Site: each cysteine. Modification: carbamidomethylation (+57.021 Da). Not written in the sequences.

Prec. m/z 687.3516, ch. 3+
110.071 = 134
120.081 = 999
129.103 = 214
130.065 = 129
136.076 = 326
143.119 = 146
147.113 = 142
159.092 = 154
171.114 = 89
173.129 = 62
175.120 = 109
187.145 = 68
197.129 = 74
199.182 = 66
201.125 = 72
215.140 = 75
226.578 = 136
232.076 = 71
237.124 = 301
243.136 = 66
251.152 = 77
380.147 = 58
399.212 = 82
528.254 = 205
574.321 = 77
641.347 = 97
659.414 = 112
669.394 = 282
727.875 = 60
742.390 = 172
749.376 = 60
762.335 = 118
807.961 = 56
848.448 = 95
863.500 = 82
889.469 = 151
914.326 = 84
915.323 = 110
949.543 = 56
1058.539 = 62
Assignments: 175.120 (y(1)), 399.212 (y(3)), 528.254 (y(4)), 641.347 (y(5)), 742.390 (y(6)), 889.469 (y(7)), 727.875 (y(12)^2+), 380.147 (b(3)), 1058.539 (b(9)), 237.124 (a(2)), 173.129 (int. SL-28), 187.145 (int. TL-28), 197.129 (int. TL-18), 201.125 (int. SL), 215.140 (int. TL), 243.136 (int. LE), 251.152 (int. LH), 110.071 (immonium H), 120.081 (immonium F), 136.076 (immonium Y)
Leading candidate: TYDLLHLDSLFTLESHR (prob. 0.99)
Mods: none | Calculated monoisotopic mass: 2059.0375 Da | Mass error: -2.2 ppm | Intensity explained: 59% | Bonds covered: 9 of 16 | Neutral mass: 2059.033 Da | Order not shown by the fragments: T1-D3, H6-S9, S15-H16

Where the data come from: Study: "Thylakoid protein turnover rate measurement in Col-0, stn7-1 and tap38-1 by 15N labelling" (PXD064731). Taxonomy: Arabidopsis thaliana. Experimental condition: strain: Col-0; genotype: wild type; treatment: 15N metabolic labelling. Protease for the digest: trypsin. The instrument was Orbitrap Exploris 240, and the fragmentation method was HCD.